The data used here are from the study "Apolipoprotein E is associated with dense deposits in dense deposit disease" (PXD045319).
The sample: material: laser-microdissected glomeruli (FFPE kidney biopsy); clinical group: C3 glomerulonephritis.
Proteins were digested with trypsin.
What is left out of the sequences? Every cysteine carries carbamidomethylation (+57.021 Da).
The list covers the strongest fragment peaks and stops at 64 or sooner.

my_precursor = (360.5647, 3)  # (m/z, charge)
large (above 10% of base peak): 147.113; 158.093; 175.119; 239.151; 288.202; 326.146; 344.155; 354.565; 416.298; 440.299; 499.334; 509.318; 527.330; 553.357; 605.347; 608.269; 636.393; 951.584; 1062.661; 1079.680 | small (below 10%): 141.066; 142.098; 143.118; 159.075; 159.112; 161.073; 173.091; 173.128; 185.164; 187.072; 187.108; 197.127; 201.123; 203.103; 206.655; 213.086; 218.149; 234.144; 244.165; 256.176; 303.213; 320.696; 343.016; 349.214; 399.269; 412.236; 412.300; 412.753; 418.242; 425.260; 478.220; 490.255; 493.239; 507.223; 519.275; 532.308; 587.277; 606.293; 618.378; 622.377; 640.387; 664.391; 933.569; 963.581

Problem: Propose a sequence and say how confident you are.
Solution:
#1 VRLASHLRK (0.99)

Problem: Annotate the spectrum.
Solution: 147.113 = y1 | 303.213 = y2 | 416.298 = y3 | 553.357 = y4 | 640.387 = y5 | 320.696 = y5++ | 412.753 = y7++ | 256.176 = b2 | 440.299 = b4 | 527.330 = b5 | 664.391 = b6 | 933.569 = b8 | 399.269 = y3-NH3 | 622.377 = y5-H2O | 963.581 = y8-NH3 | 239.151 = b2-NH3 | 509.318 = b5-H2O | 412.300 = a4 | 499.334 = a5 | 636.393 = a6 | 354.565 = p-H2O+++ | 1079.680 = p